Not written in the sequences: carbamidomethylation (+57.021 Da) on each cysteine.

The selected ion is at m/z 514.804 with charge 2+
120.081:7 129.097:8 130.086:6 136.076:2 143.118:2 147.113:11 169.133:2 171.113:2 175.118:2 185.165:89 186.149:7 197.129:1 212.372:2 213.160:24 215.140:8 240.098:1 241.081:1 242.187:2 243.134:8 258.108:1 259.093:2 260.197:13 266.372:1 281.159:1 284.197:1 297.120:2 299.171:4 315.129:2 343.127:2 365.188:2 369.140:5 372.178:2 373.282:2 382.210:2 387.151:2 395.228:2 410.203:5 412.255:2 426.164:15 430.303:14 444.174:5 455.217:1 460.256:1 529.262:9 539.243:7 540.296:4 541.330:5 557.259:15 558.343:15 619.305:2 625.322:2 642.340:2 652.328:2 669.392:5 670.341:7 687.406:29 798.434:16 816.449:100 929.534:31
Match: VLEEQGLIK (confident, 99%)
Modifications: none | Monoisotopic mass: 1027.5914 Da | Matched intensity: 75% | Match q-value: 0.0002 | Protein match: Lipoprotein (BruAb2_0273, Q579H7) | Residues: 156-164 | Observed mass: 1027.593 Da | Order taken from the database: E4-Q5
Identified fragments: {"816.449": "y7", "185.165": "a2", "929.534": "y8", "687.406": "y6", "213.160": "b2", "798.434": "y7-H2O", "430.303": "y4", "260.197": "y2", "147.113": "y1", "215.140": "internal-LE-CO", "243.134": "internal-LE", "130.086": "y1-NH3", "669.392": "y6-H2O", "369.140": "internal-EEQ-H2O", "444.174": "internal-EEQG", "299.171": "internal-QGL", "143.118": "internal-GL-CO", "259.093": "internal-EE", "297.120": "internal-EQG-H2O", "412.255": "internal-QGLI", "373.282": "y3", "315.129": "internal-EQG", "387.151": "internal-EEQ", "171.113": "internal-GL", "372.178": "internal-LEE", "242.187": "y2-H2O", "258.108": "internal-EQ", "240.098": "internal-EQ-H2O", "241.081": "internal-EE-H2O", "284.197": "internal-GLI"}

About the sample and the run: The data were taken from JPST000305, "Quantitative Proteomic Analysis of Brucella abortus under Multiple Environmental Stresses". The biological source of the sample is Brucella abortus. Protease used: trypsin. Acquisition was done on Q Exactive.